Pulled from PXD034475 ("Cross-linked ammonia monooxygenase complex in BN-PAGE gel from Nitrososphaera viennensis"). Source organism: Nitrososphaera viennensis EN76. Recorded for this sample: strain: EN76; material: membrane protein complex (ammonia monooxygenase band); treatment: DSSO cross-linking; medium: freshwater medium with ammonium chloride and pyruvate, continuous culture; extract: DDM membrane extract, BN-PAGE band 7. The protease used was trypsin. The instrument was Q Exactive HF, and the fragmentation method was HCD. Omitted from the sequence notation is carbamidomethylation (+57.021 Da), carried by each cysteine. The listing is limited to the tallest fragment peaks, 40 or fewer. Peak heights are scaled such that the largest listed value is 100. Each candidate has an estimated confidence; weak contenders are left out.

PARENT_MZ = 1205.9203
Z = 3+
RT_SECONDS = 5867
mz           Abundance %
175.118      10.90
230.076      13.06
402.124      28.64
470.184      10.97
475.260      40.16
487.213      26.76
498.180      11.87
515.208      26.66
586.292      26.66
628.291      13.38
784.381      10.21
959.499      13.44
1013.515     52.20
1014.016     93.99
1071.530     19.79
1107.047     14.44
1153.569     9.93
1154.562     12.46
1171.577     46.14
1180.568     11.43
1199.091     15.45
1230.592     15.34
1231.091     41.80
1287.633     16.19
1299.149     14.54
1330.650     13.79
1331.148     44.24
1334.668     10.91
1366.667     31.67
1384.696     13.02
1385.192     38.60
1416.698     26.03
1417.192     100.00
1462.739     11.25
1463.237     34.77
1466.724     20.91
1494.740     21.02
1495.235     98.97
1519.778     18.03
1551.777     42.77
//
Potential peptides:
- NDDGLLGVTASITM(ox)AN(deam)GIQLQVTDPDRNVDTAQR (confidence 0.90)
Formula: C148H247N45O58S; Theoretical neutral mass: 3614.7482 Da; Mass error: -2.5 ppm; Measured neutral mass: 3614.739 Da
Annotated peaks:
mz,ion
175.118,y1
230.076,b2
402.124,b4
475.260,y4
487.213,a5
498.180,b5-NH3
515.208,b5
586.292,y10(2+)
628.291,b6
784.381,b8
959.499,y8
1013.515,y18(2+)
1014.016,y18(2+) 13C
1153.569,y10-H2O
1171.577,y10
1230.592,y22(2+)
1231.091,y22(2+) 13C
1330.650,y24(2+)
1384.696,y26-CH4SO(2+)
1385.192,y26-CH4SO(2+) 13C
1416.698,y26(2+)
1462.739,y28-CH4SO(2+)
1463.237,y28-CH4SO(2+) 13C
1494.740,y28(2+)